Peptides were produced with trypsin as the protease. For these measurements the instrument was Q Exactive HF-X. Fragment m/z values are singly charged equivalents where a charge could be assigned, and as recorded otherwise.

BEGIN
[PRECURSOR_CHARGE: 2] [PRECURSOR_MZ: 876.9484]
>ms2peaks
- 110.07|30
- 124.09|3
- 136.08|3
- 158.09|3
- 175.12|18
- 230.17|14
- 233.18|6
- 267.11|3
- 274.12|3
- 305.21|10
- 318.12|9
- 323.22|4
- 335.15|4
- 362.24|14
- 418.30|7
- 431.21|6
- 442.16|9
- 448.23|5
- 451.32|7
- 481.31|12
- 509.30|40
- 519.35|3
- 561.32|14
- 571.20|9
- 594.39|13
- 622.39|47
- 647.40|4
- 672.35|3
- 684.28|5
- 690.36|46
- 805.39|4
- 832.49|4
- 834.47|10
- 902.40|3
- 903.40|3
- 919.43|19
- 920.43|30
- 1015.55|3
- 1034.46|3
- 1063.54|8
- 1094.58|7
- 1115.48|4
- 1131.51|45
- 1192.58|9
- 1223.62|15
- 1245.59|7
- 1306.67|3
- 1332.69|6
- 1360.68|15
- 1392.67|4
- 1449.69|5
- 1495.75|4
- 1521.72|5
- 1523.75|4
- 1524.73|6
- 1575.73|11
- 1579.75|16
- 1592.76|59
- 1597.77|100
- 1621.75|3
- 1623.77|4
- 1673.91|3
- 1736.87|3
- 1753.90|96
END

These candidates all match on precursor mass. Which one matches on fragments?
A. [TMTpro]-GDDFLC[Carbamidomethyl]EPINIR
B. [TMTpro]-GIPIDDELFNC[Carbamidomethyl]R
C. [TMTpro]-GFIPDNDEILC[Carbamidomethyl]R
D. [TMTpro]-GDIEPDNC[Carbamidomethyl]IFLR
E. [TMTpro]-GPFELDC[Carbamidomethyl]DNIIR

C, peptide [TMTpro]-GFIPDNDEILC[Carbamidomethyl]R.

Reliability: 99%
Marked peaks:
* 175.12 = y(1)
* 335.15 = y(2)
* 448.23 = y(3)
* 561.32 = y(4)
* 690.36 = y(5)
* 805.39 = y(6)
* 919.43 = y(7)
* 1034.46 = y(8)
* 1131.51 = y(9)
* 362.24 = b(1)
* 509.30 = b(2)
* 622.39 = b(3)
* 834.47 = b(5)
* 1063.54 = b(7)
* 1192.58 = b(8)
* 158.09 = y(1)-17
* 318.12 = y(2)-17
* 431.21 = y(3)-17
* 672.35 = y(5)-18
* 902.40 = y(7)-17
* 481.31 = a(2)
* 594.39 = a(3)
* 442.16 = int PDND
* 571.20 = int PDNDE
* 684.28 = int PDNDEI
* 305.21 = whole tag